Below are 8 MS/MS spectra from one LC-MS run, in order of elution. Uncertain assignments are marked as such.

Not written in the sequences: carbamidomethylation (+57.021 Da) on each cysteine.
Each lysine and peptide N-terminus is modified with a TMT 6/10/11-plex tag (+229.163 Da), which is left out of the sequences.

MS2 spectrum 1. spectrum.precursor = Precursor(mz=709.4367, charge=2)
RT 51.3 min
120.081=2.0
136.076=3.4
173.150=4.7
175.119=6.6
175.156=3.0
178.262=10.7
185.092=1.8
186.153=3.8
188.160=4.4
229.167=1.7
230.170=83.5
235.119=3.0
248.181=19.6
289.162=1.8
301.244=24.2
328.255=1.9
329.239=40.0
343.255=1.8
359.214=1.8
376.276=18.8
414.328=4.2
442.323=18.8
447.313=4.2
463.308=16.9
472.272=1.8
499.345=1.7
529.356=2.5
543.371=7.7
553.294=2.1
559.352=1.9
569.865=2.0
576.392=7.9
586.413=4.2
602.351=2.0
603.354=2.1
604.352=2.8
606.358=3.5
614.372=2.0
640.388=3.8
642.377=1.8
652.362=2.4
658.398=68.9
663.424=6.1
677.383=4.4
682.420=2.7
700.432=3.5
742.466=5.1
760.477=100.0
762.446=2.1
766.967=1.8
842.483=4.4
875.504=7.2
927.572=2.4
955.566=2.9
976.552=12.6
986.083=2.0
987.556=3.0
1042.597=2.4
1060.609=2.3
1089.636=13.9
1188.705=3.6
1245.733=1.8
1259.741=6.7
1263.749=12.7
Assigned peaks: 376.276 = y1 +K; 463.308 = y2 +S; 576.392 = y3 +L; 663.424 = y4 +S; 760.477 = y5 +P; 875.504 = y6 +D; 976.552 = y7 +T; 1089.636 = y8 +I; 329.239 = b1 +V; 442.323 = b2 +I; 543.371 = b3 +T; 658.398 = b4 +D; 842.483 = b6 +PS; 955.566 = b7 +L; 1042.597 = b8 +S; 742.466 = y5-H2O; 640.388 = b4-H2O; 301.244 = a1; 414.328 = a2; 927.572 = a7; 700.432 = p-H2O^2+; 185.092 = int PS; 230.170 = tag ion
Candidate sequences:
  VITDPSLSK [0.99]
Share of listed intensity explained: 75%
Bonds covered: 8 of 8
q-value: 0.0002
Measured neutral mass: 1416.859 Da
Order not shown by the fragments: none

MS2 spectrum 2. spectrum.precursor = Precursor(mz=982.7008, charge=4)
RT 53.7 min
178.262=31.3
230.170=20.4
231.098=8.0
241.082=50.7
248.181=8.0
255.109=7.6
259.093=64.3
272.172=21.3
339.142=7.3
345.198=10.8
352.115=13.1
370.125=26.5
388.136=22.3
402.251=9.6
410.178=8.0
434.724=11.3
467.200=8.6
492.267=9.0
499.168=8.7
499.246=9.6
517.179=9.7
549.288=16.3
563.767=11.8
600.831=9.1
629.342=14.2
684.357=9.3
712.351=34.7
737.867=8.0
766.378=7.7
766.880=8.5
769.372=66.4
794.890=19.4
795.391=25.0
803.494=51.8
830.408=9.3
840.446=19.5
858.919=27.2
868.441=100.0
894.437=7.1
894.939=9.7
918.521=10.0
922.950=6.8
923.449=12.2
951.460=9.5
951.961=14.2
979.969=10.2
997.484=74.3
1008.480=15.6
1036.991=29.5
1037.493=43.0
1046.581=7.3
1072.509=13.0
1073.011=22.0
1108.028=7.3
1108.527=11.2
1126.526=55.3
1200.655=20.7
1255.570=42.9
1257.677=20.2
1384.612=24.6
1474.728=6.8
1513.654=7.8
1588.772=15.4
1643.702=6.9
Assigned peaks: 272.172 = y2 +PR; 803.494 = y5 +SSK; 402.251 = y5^2+; 918.521 = y6 +D; 1046.581 = y8 +GA; 1200.655 = y10 +PG; 600.831 = y10^2+; 1257.677 = y11 +G; 629.342 = y11^2+; 1474.728 = y13 +GC; 737.867 = y13^2+; 766.378 = y14^2+ +G; 1588.772 = y15 +G; 794.890 = y15^2+; 830.408 = y16^2+ +A; 858.919 = y17^2+ +G; 894.437 = y18^2+ +A; 922.950 = y19^2+ +G; 951.460 = y20^2+ +G; 979.969 = y21^2+ +G; 1008.480 = y22^2+ +G; 1036.991 = y23^2+ +G; 1072.509 = y24^2+ +A; 1108.028 = y25^2+ +A; 345.198 = b1 +D; 492.267 = b2 +F; 549.288 = b3 +G; 712.351 = b4 +Y; 769.372 = b5 +G; 868.441 = b6 +V; 997.484 = b7 +E; 1126.526 = b8 +E; 1255.570 = b9 +E; 1384.612 = b10 +E; 1513.654 = b11 +E; 684.357 = a4; 840.446 = a6; 231.098 = int EE-CO; 241.082 = int EE-H2O; 259.093 = int EE; 370.125 = int EEE-H2O; 388.136 = int EEE; 517.179 = int EEEE; 230.170 = tag ion; 766.880 = y14^2+ isotope; 795.391 = y15^2+ isotope; 894.939 = y18^2+ isotope; 923.449 = y19^2+ isotope; 951.961 = y20^2+ isotope; 1037.493 = y23^2+ isotope; 1073.011 = y24^2+ isotope; 1108.527 = y25^2+ isotope
Candidate sequences:
  DFGYGVEEEEEEAAAGGGGGAGAGGGCGPGGADSSKPR [0.99]
Share of listed intensity explained: 90%
Bonds covered: 30 of 37
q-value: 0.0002
Organism: Cricetulus griseus
Measured neutral mass: 3926.774 Da
Order not shown by the fragments: E12-A13, G26-C27, P29-G30, G31-A32, S34-K36, P37-R38

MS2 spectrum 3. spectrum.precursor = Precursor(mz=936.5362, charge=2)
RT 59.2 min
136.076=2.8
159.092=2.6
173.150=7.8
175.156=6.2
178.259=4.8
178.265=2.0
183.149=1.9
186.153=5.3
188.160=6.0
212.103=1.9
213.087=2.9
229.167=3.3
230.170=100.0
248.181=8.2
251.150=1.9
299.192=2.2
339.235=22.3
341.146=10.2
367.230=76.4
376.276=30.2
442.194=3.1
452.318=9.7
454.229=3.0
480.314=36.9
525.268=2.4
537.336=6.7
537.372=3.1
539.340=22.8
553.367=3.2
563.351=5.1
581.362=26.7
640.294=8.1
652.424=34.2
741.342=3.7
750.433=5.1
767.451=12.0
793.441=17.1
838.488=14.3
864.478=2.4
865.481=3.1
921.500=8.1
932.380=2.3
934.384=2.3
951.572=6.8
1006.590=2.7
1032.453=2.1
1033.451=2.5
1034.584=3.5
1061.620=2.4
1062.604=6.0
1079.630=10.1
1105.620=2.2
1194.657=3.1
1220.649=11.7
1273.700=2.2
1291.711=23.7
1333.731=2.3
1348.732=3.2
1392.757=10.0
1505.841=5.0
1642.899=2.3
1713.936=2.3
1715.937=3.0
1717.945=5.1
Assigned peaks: 376.276 = y1 +K; 539.340 = y2 +Y; 652.424 = y3 +L; 767.451 = y4 +D; 838.488 = y5 +A; 951.572 = y6 +L; 1079.630 = y7 +Q; 1194.657 = y8 +D; 1291.711 = y9 +P; 1392.757 = y10 +T; 1505.841 = y11 +I; 367.230 = b1 +H; 480.314 = b2 +I; 581.362 = b3 +T; 793.441 = b5 +PD; 921.500 = b6 +Q; 1034.584 = b7 +L; 1105.620 = b8 +A; 1220.649 = b9 +D; 1333.731 = b10 +L; 1061.620 = y7-H2O; 1062.604 = y7-NH3; 1273.700 = y9-H2O; 563.351 = b3-H2O; 339.235 = a1; 452.318 = a2; 553.367 = a3; 1006.590 = a7; 213.087 = int PD; 341.146 = int PDQ; 442.194 = int TPDQ; 454.229 = int PDQL; 525.268 = int PDQLA; 640.294 = int PDQLAD; 136.076 = imm Y; 230.170 = tag ion
Candidate sequences:
  HITPDQLADLYK [0.99]
Share of listed intensity explained: 84%
Bonds covered: 11 of 11
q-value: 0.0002
Measured neutral mass: 1871.058 Da
Order not shown by the fragments: none

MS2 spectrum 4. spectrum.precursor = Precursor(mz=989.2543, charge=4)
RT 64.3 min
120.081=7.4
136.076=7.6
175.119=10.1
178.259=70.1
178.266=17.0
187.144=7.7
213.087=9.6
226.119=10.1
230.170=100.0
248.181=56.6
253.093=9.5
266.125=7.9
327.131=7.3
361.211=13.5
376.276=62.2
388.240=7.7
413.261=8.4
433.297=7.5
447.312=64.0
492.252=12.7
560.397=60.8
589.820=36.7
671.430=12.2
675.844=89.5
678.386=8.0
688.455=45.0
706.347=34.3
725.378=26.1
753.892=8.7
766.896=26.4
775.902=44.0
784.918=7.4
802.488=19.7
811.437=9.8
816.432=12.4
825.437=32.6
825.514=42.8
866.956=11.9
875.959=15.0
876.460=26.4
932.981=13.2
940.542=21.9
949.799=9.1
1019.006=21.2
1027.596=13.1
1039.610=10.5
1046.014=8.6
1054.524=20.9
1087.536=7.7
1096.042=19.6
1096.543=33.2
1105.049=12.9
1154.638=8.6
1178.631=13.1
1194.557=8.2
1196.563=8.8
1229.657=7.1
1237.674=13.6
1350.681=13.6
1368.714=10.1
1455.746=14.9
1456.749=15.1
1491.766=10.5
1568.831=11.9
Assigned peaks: 376.276 = y1 +K; 447.312 = y2 +A; 560.397 = y3 +I; 688.455 = y4 +Q; 825.514 = y5 +H; 413.261 = y5^2+; 940.542 = y6 +D; 1039.610 = y7 +V; 1154.638 = y8 +D; 361.211 = b1 +M; 492.252 = b2 +M; 706.347 = b4 +VD; 1178.631 = b6 +KD; 589.820 = b6^2+; 1350.681 = b8 +GD; 675.844 = b8^2+; 725.378 = b9^2+ +V; 775.902 = b10^2+ +T; 825.437 = b11^2+ +V; 875.959 = b12^2+ +T; 932.981 = b13^2+ +N; 1019.006 = b15^2+ +DG; 1054.524 = b16^2+ +A; 1105.049 = b17^2+ +T; 671.430 = y4-NH3; 1237.674 = y9-CH4SO; 1368.714 = y10-CH4SO; 1455.746 = y11-CH4SO; 1568.831 = y12-CH4SO; 766.896 = b10-H2O^2+; 816.432 = b11-H2O^2+; 866.956 = b12-H2O^2+; 1046.014 = b16-NH3^2+; 1096.042 = b17-H2O^2+; 1096.543 = b17-NH3^2+; 253.093 = int DH; 266.125 = int HQ; 230.170 = tag ion; 876.460 = b12^2+ isotope; 1456.749 = y11-CH4SO isotope
Candidate sequences:
  MMVDKDGDVTVTNDGATILSMM[+15.9949]DVDHQIAK [0.50]
  MMVDKDGDVTVTNDGATILSM[+15.9949]MDVDHQIAK [0.45]
Organism: Cricetulus griseus
Measured neutral mass: 3952.988 Da

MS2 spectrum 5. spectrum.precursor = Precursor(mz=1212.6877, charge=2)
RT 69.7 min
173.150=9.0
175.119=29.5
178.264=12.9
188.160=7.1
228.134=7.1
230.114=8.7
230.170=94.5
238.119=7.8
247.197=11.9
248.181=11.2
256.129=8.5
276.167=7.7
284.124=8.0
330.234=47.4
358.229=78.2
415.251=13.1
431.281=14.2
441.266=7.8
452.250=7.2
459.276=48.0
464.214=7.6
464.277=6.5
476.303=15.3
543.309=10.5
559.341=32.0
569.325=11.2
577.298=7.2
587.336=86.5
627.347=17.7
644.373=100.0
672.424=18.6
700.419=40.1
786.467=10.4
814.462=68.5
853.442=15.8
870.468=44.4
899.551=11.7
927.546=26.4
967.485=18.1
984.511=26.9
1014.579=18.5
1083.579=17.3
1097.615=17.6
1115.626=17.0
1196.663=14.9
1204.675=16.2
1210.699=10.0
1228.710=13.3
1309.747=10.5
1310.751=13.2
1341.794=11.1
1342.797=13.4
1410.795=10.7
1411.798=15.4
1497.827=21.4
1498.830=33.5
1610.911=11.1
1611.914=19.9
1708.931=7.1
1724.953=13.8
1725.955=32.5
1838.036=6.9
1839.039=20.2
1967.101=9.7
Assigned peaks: 175.119 = y1 +R; 276.167 = y2 +T; 644.373 = y6; 870.468 = y8 +PE; 984.511 = y9 +N; 1083.579 = y10 +V; 1196.663 = y11 +L; 1309.747 = y12 +L; 1410.795 = y13 +T; 1497.827 = y14 +S; 1610.911 = y15 +L; 1724.953 = y16 +N; 358.229 = b1 +Q; 459.276 = b2 +T; 587.336 = b3 +Q; 700.419 = b4 +L; 814.462 = b5 +N; 927.546 = b6 +L; 1014.579 = b7 +S; 1115.626 = b8 +T; 1228.710 = b9 +L; 1341.794 = b10 +L; 1838.036 = b15; 627.347 = y6-NH3; 853.442 = y8-NH3; 967.485 = y9-NH3; 441.266 = b2-H2O; 569.325 = b3-H2O; 1097.615 = b8-H2O; 1210.699 = b9-H2O; 330.234 = a1; 431.281 = a2; 559.341 = a3; 672.424 = a4; 786.467 = a5; 899.551 = a6; 228.134 = int LN; 230.114 = int TQ; 238.119 = int GPT-H2O; 256.129 = int GPT; 284.124 = int PEG; 230.170 = tag ion; 1310.751 = y12 isotope; 1342.797 = b10 isotope; 1411.798 = y13 isotope; 1498.830 = y14 isotope; 1611.914 = y15 isotope
Candidate sequences:
  QTQLNLSTLLVNPEGPTLTR [0.99]
Share of listed intensity explained: 85%
Bonds covered: 16 of 19
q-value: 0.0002
Organism: Cricetulus griseus
Measured neutral mass: 2423.361 Da
Order not shown by the fragments: P13-E14, P16-L18

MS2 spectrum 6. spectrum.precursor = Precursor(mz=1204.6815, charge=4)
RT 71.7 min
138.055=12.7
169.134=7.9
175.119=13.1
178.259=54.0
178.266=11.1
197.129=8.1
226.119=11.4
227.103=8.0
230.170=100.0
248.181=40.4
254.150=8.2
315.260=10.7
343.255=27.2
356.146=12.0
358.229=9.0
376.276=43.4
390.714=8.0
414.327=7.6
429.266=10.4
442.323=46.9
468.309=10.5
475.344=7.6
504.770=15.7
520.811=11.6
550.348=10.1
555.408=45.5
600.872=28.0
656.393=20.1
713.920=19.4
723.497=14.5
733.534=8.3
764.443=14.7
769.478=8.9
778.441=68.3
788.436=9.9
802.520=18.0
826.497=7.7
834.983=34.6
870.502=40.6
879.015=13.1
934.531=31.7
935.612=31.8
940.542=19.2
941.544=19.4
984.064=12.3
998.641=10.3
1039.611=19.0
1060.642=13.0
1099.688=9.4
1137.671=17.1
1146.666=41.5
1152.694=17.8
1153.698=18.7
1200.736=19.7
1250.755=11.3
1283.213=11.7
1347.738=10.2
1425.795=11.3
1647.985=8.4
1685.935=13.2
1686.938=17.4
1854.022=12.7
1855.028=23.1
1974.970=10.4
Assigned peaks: 376.276 = y1 +K; 733.534 = y2 +K; 935.612 = y4 +AM; 468.309 = y4^2+; 1137.671 = y6 +SD; 1250.755 = y7 +I; 1647.985 = y11; 1060.642 = y13^2+ +KD; 1146.666 = y15^2+ +GD; 358.229 = b1 +Q; 802.520 = b3 +SK; 998.641 = b5 +PV; 1099.688 = b6 +T; 550.348 = b6^2+; 1200.736 = b7 +T; 600.872 = b7^2+; 713.920 = b9^2+ +PE; 778.441 = b10^2+ +E; 834.983 = b11^2+ +I; 870.502 = b12^2+ +A; 934.531 = b13^2+ +Q; 984.064 = b14^2+ +V; 1686.938 = y26-NH3^2+; 169.134 = int PV-CO; 197.129 = int PV; 227.103 = int PE; 356.146 = int PEE; 230.170 = tag ion
Candidate sequences:
  QSKPVTTPEEIAQVATISANGDKDIGNIISDAMKK [0.99]
Share of listed intensity explained: 51%
Bonds covered: 19 of 34
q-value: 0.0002
Measured neutral mass: 4814.697 Da
Order not shown by the fragments: S2-K3, P4-V5, P8-E9, A15-N20, G21-D22, K23-D24, I25-I28, S30-D31, A32-M33

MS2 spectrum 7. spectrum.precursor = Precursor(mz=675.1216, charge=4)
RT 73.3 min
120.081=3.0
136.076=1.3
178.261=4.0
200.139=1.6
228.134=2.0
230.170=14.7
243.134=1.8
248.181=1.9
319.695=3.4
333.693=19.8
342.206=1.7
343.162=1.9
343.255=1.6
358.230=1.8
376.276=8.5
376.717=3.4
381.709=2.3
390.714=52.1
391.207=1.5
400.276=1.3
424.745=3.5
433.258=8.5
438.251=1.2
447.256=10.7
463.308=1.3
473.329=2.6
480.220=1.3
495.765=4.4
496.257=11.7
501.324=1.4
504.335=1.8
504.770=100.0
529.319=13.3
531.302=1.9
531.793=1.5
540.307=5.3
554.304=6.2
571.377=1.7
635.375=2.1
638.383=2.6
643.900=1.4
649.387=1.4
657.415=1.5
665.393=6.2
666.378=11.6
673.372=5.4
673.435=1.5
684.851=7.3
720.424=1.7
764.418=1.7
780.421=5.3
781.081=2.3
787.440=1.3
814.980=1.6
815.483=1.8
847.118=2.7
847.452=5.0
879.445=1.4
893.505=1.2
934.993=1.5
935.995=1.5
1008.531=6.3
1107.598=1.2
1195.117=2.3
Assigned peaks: 376.276 = y1 +K; 504.335 = y2 +Q; 635.375 = y3 +M; 764.418 = y4 +E; 879.445 = y5 +D; 684.851 = y8^2+ +WFR; 358.230 = b1 +Q; 673.372 = b4 +SID; 665.393 = b8^2+; 120.081 = imm F; 230.170 = tag ion
Candidate sequences:
  QSIDALKDWFRDEMQK [0.90]
Share of listed intensity explained: 14%
Bonds covered: 8 of 15
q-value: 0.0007
Measured neutral mass: 2696.457 Da
Order not shown by the fragments: S2-D4, A5-D8, W9-R11

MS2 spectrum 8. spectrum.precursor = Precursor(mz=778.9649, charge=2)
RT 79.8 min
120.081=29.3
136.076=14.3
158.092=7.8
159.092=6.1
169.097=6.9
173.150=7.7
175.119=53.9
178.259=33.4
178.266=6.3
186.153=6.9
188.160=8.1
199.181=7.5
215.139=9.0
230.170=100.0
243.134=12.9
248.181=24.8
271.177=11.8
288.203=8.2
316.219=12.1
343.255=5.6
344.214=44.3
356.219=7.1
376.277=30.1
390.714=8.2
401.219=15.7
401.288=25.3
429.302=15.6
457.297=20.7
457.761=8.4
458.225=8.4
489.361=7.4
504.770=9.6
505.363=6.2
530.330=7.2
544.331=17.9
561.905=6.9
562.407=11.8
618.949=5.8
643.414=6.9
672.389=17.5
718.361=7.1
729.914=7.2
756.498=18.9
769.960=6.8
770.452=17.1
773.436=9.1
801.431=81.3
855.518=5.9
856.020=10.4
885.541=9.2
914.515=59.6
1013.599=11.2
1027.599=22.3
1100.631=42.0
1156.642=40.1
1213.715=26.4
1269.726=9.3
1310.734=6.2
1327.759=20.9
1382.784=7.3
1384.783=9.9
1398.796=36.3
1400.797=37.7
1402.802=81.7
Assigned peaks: 175.119 = y1 +R; 288.203 = y2 +L; 401.288 = y3 +L; 530.330 = y4 +E; 643.414 = y5 +I; 756.498 = y6 +I; 885.541 = y7 +E; 1013.599 = y8 +Q; 1100.631 = y9 +S; 1213.715 = y10 +L; 344.214 = b1 +N; 457.297 = b2 +L; 544.331 = b3 +S; 672.389 = b4 +Q; 801.431 = b5 +E; 914.515 = b6 +I; 1027.599 = b7 +I; 1156.642 = b8 +E; 1269.726 = b9 +L; 158.092 = y1-NH3; 271.177 = y2-NH3; 316.219 = a1; 429.302 = a2; 773.436 = a5; 769.960 = p-H2O^2+; 770.452 = p-NH3^2+; 215.139 = int EI-CO; 243.134 = int EI; 356.219 = int EII; 458.225 = int LSQE; 230.170 = tag ion
Candidate sequences:
  NLSQEIIELLR [0.99]
Share of listed intensity explained: 60%
Bonds covered: 10 of 10
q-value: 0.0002
Measured neutral mass: 1555.915 Da
Order not shown by the fragments: none

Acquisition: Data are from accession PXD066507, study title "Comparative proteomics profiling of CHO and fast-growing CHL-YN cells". Derived from Cricetulus griseus. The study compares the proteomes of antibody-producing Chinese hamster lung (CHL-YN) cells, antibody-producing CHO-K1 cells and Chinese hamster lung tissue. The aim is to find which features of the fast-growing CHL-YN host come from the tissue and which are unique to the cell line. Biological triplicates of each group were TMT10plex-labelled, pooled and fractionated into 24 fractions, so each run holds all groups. Conditions of this sample: tmt channels: CHO-K1-IgG cells, CHL-YN-IgG cells, lung tissue (triplicates); fraction: 12. Protease: trypsin. Spectra were recorded on Orbitrap Fusion Lumos using HCD fragmentation.